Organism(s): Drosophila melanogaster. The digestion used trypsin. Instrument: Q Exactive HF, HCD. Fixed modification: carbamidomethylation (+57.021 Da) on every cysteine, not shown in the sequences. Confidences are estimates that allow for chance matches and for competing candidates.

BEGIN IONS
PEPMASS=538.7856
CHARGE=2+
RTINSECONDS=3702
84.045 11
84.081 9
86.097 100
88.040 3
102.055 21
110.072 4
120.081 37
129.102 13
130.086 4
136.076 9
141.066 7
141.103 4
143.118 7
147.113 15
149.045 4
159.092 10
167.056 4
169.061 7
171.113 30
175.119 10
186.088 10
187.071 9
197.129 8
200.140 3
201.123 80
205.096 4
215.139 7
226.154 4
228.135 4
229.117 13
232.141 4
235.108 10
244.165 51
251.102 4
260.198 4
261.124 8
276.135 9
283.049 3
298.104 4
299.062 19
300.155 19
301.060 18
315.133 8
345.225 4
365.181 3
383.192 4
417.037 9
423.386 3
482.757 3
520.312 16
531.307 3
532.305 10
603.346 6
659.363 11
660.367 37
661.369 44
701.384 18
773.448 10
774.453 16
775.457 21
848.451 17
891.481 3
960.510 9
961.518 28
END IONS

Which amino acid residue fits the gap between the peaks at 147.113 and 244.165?
The gap comes to 97.052. The residue that fits is proline (P), residue mass 97.053.

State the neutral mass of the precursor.
That works out to 1075.557 Da: (m/z − 1.00728) × 2.

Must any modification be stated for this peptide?
No, none to report.

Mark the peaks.
* 147.113 = y1 +K
* 244.165 = y2 +P
* 701.384 = y7
* 848.451 = y8 +F
* 229.117 = b2 +DI
* 129.102 = y1-H2O
* 130.086 = y1-NH3
* 226.154 = y2-H2O
* 88.040 = a1
* 201.123 = a2
* 197.129 = LT-H2O internal
* 205.096 = FG internal
* 215.139 = LT internal
* 276.135 = FGA internal
* 84.081 = imm(K-NH3)
* 86.097 = imm(L/I)
* 120.081 = imm(F)

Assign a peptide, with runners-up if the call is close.
DIFGALTDPK
ID confidence: 99%

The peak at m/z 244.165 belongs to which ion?
m/z 244.165 is identified as y2, representing the last 2 residues (PK), charge 1+.

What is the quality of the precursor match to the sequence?
The error is +1.6 ppm relative to the theoretical m/z of 538.7848.

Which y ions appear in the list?
y1, y2, y7 and y8.